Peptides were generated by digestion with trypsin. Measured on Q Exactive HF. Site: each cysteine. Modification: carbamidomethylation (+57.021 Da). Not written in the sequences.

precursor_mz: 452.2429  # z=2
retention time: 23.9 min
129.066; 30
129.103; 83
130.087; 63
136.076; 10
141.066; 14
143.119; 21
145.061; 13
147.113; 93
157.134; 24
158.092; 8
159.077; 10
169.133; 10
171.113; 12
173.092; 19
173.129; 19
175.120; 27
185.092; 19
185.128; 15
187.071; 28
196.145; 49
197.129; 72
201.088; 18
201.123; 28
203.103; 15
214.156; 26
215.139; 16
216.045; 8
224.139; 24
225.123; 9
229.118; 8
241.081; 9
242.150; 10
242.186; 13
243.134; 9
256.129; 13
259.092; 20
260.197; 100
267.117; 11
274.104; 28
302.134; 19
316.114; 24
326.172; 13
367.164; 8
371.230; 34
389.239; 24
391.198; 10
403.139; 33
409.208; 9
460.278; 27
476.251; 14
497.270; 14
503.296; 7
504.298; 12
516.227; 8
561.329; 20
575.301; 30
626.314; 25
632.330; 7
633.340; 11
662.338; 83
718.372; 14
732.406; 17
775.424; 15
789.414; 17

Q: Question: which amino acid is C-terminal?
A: Residue: lysine (K).

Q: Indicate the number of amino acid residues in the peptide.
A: 9 residues in total.

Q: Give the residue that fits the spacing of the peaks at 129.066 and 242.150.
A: Here the gap is 113.084, a match for leucine or isoleucine (L/I) with its residue mass of 113.084.

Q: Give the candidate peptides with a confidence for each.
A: GALSGEELK, probability 0.99

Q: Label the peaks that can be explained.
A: 260.20 is y(2)+ | 147.11 is y(1)+ | 662.34 is y(6)+ | 129.10 is y(1)-H2O+ | 130.09 is y(1)-NH3+ | 371.23 is y(3)-H2O+ | 575.30 is y(5)+ | 129.07 is b(2)+ | 274.10 is internal-SGE | 214.16 is a(3)+ | 316.11 is internal-GEE | 389.24 is y(3)+ | 224.14 is b(3)-H2O+ | 775.42 is y(7)+ | 242.19 is y(2)-H2O+ | 242.15 is b(3)+